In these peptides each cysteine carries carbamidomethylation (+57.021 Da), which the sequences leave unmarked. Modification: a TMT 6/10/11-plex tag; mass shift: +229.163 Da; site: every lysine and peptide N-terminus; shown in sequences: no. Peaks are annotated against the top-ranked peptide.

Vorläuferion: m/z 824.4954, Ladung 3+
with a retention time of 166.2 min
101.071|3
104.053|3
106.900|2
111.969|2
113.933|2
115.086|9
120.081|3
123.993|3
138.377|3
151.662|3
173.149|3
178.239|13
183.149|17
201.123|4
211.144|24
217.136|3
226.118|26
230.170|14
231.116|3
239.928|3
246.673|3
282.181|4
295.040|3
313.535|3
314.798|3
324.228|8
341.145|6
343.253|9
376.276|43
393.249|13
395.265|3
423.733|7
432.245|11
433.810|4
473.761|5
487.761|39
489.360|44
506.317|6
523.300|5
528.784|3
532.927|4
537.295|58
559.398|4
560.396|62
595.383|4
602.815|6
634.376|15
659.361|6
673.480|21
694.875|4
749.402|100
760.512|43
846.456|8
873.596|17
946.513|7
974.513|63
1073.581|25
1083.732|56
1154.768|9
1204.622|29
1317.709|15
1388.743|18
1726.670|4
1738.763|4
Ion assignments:
376.276  y1
489.360  y2
560.396  y3
673.480  y4
760.512  y5
873.596  y6
1083.732  y8
1154.768  y9
343.253  b1
506.317  b2
634.376  b3
749.402  b4
846.456  b5
974.513  b6
1073.581  b7
1204.622  b8
1317.709  b9
1388.743  b10
946.513  a6
183.149  internal-PL-CO
201.123  internal-IS
211.144  internal-PL
226.118  internal-PQ
231.116  internal-VM
282.181  internal-LAP
324.228  internal-PLI
341.145  internal-QDP
395.265  internal-LAPL
595.383  internal-PLISIA
101.071  immonium Q
104.053  immonium M
230.170  whole tag
Assignment: IYQDPQVMLAPLISIALK (high)
Modified residues: only the fixed ones | Elemental formula: C110[13C]8H197N23[15N]2O29S | Calculated mass: 2470.4639 Da | Organism: Felis catus | Stretches of unproven order: P11-L12

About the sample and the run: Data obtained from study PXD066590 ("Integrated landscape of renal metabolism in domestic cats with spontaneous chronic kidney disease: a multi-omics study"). The origin of the sample is Felis catus. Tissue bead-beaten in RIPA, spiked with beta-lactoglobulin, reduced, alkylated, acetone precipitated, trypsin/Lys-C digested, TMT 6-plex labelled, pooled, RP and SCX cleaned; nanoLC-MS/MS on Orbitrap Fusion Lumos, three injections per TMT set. Sample details: material: kidney medulla. The protein sample was treated with trypsin for digestion. Instrument | Orbitrap Fusion Lumos.